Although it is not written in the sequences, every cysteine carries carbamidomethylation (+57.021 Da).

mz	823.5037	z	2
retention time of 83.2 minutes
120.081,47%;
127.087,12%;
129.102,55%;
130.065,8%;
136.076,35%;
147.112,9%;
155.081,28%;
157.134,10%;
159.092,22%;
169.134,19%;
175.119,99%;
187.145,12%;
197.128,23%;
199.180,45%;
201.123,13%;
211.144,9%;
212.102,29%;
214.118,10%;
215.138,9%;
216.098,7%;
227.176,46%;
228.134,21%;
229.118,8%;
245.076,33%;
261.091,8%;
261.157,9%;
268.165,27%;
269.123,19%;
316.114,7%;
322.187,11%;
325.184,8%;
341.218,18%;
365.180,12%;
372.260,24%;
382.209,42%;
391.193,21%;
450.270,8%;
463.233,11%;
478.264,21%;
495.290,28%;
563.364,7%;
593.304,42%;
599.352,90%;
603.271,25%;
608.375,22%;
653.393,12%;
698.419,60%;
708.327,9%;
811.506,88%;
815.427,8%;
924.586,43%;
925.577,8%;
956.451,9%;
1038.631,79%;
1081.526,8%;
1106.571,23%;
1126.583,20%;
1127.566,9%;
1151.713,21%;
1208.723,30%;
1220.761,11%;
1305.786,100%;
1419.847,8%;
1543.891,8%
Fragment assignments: 175.119 = y1, 599.352 = y5, 698.419 = y6, 811.506 = y7, 924.586 = y8, 1038.631 = y9, 1151.713 = y10, 1208.723 = y11, 1305.786 = y12, 653.393 = y12²⁺, 1419.847 = y13, 227.176 = b2, 341.218 = b3, 495.290 = b5, 608.375 = b6, 478.264 = b5-NH3, 199.180 = a2, 127.087 = internal-PG-CO, 155.081 = internal-PG, 169.134 = internal-VP-CO, 197.128 = internal-VP, 201.123 = internal-ID-CO, 212.102 = internal-NP, 228.134 = internal-LN, 229.118 = internal-ID, 268.165 = internal-PGL, 269.123 = internal-NPG, 325.184 = internal-LNP, 382.209 = internal-LNPG
Rank 1: ILNPGLNILVPVIDR - 99%
Formula: C76H132N20O20 | Monoisotopic mass: 1644.9927 Da | Bond coverage: 10 of 14 | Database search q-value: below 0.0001 | Source protein: Band 7 domain-containing protein (DPMN_116482, A0A9D4KNN3) | Observed mass: 1644.993 Da | Residues the ladder does not order: P11-D14

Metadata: Material from Dreissena polymorpha was analysed. The digestion used trypsin. The instrument used was Q Exactive HF.